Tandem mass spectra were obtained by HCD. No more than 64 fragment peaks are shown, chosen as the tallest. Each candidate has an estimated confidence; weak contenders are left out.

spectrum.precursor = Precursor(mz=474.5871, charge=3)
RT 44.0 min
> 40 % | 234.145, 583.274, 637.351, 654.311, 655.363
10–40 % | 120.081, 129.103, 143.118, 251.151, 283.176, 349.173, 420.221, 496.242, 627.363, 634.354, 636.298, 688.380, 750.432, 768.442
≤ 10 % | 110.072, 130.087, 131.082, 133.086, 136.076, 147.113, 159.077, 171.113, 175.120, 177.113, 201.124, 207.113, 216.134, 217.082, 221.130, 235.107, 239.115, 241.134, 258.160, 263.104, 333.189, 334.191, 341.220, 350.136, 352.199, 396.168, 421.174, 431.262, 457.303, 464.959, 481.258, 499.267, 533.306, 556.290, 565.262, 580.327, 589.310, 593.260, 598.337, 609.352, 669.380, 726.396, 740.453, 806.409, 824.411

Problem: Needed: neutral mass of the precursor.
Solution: Computed: 1420.739 Da. Method: (m/z − 1.00728) × 3.

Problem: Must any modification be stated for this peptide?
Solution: No, none.

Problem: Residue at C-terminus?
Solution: K = lysine.

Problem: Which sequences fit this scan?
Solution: {"IHTFVGIASFDSK": "99%"}

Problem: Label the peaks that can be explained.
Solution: {"110.072": "immonium H", "120.081": "immonium F", "129.103": "y1-H2O", "130.087": "y1-NH3", "131.082": "internal-AS-CO", "143.118": "internal-GI-CO", "147.113": "y1", "159.077": "internal-AS", "171.113": "internal-GI", "207.113": "internal-SF-CO", "216.134": "y2-H2O", "234.145": "y2", "235.107": "internal-SF", "239.115": "internal-HT", "241.134": "b4-H2O++", "251.151": "b2", "263.104": "internal-FD", "334.191": "b3-H2O", "341.220": "internal-VGIA", "349.173": "y3", "350.136": "internal-SFD", "352.199": "b3", "421.174": "internal-ASFD", "481.258": "b4-H2O", "496.242": "y4", "499.267": "b4", "565.262": "y5-H2O", "580.327": "b5-H2O", "583.274": "y5", "598.337": "b5", "627.363": "a6", "636.298": "y6-H2O", "637.351": "b6-H2O", "654.311": "y6", "655.363": "b6", "750.432": "b7-H2O", "768.442": "b7", "806.409": "y8-H2O", "824.411": "y8"}

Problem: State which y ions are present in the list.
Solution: y1, y2, y3, y4, y5, y6 and y8.

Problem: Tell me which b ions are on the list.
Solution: b2, b3, b4, b5, b6 and b7.

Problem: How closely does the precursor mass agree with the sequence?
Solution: Error in ppm: +3.1 (calculated m/z 474.5856).